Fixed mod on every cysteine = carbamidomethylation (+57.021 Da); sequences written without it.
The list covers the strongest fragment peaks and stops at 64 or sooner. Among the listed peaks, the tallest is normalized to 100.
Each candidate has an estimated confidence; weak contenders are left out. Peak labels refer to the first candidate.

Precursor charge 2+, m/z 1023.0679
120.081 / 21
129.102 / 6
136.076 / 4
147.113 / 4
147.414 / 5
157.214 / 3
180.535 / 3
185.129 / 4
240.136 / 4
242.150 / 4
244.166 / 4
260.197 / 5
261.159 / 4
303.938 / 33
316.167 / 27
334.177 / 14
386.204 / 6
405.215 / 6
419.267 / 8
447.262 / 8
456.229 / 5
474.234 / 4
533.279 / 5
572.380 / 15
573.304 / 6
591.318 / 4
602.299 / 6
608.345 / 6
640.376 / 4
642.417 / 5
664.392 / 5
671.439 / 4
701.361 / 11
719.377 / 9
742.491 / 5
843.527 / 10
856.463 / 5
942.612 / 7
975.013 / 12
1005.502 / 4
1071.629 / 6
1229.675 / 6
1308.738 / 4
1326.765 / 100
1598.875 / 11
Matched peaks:
y1 +K 147.113
y2 +L 260.197
y5 +AQL 572.380
y6 +V 671.439
y7 +A 742.491
y8 +T 843.527
y9 +V 942.612
y10 +E 1071.629
y13 +PSA 1326.765
y16 +GSQ 1598.875
b3 +VSF 334.177
b4 +L 447.262
b6 +GS 591.318
b7 +Q 719.377
y1-H2O 129.102
y13-H2O 1308.738
b3-H2O 316.167
b6-H2O 573.304
b7-H2O 701.361
a4 419.267
int QL 242.150
int FL 261.159
int LGSQ 386.204
int SFLG 405.215
Imm-F 120.081
Proposed peptides:
1. VSFLGSQPSAEVTAVAQLLK: confident
Mods: none; Molecular formula: C92H153N23O29; Precursor mass error: +0.4 ppm; Cleavages seen: 12 of 19; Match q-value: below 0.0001; Protein's organism: Mus musculus; Observed mass: 2044.121 Da

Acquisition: The sample is from Mus musculus. Sample details: genotype: wild type; health: healthy. Proteins were subjected to digestion with trypsin. The mass spectrometer used was Q Exactive HF-X, with HCD as the fragmentation method.